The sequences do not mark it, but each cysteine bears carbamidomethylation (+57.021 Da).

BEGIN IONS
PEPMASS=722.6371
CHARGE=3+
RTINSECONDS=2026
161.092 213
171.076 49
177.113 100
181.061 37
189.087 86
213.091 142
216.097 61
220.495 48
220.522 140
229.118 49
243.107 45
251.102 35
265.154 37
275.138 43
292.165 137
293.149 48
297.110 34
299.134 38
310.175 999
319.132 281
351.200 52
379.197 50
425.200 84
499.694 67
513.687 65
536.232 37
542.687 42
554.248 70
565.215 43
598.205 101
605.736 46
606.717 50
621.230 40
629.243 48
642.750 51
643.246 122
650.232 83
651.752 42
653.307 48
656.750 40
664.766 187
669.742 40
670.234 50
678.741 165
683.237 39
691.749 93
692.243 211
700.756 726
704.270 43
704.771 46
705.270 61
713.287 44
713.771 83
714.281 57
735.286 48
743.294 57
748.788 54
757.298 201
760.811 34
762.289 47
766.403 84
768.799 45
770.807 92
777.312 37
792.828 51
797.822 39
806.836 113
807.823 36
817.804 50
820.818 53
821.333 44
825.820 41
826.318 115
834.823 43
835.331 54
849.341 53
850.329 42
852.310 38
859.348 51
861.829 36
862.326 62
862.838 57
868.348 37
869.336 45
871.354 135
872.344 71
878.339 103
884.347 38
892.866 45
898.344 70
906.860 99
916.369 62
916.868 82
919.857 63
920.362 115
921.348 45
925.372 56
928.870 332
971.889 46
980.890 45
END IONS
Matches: {"TSQNSELNNMQDLVEDYK with a calcium ion in place of two protons (+37.947 Da); the site is not settled": "low, 40%"}
Neutral mass: 2164.889 Da
Peaks accounted for: 310.175 = y2; 425.200 = y3; 554.248 = y4; 653.307 = y5; 766.403 = y6; 868.348 = y14++; 925.372 = y15++; 189.087 = b2; 292.165 = y2-H2O; 293.149 = y2-NH3; 536.232 = y4-H2O; 859.348 = y14-H2O++; 916.369 = y15-H2O++; 916.868 = y15-NH3++; 980.890 = y16-NH3++; 171.076 = b2-H2O; 299.134 = b3-H2O; 161.092 = a2

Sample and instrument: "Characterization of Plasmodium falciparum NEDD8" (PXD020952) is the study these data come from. The sample material stems from Plasmodium falciparum D10. enzyme=trypsin. Run on Q Exactive HF, fragmented with HCD.